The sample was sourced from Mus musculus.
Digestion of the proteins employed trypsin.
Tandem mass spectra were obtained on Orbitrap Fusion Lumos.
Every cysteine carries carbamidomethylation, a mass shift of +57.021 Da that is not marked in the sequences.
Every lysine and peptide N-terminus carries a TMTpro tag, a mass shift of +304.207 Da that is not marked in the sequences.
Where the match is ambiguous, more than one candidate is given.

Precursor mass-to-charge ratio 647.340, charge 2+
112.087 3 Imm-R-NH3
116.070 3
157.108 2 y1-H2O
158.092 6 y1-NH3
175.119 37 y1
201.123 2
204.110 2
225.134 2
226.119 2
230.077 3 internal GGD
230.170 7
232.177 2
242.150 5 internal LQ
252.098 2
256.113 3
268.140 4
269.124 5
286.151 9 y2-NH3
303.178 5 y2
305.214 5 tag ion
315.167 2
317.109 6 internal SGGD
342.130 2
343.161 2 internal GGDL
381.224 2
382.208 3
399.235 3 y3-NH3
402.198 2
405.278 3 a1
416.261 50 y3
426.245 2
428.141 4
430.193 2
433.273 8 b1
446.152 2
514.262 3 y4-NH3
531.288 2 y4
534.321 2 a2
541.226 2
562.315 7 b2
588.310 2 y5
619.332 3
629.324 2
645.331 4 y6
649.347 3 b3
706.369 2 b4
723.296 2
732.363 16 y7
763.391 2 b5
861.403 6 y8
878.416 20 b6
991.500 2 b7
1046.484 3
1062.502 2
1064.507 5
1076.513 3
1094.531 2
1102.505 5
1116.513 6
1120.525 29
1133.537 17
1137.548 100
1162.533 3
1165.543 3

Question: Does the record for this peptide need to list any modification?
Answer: No reportable modification.

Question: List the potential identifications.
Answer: {"QESGGDLQR": "99%"}